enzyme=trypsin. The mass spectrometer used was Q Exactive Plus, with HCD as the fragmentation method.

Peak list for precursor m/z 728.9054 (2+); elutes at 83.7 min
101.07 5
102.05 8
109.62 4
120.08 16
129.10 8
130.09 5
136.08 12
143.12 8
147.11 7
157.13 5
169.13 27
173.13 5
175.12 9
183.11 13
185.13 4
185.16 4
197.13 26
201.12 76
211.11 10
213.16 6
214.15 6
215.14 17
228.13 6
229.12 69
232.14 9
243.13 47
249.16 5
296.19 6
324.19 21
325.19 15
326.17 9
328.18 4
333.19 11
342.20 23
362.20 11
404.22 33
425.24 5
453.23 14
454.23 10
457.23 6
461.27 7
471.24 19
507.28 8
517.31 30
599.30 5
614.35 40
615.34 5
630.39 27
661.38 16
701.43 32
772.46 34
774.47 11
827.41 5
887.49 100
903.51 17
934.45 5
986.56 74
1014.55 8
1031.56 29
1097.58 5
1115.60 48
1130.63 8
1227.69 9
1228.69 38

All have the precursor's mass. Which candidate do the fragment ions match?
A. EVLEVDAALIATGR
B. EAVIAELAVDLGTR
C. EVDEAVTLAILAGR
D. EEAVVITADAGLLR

A, namely EVLEVDAALIATGR. Matched b and y ion counts: 16 for A, 2 for B, 4 for C and 1 for D.

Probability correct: 99%
Explained peaks:
a1	102.05
internal AL-CO	157.13
y1	175.12
internal AL	185.13
internal VL-CO	185.16
a2	201.12
b2-H2O	211.11
internal VL	213.16
internal LE-CO	215.14
b2	229.12
y2	232.14
internal LE	243.13
b3-H2O	324.19
y3	333.19
b3	342.20
y4	404.22
b4-H2O	453.23
internal LEVD	457.23
b4	471.24
y5	517.31
y6	630.39
y7	701.43
y8	772.46
b8	827.41
y9	887.49
y10	986.56
y11	1115.60
y12	1228.69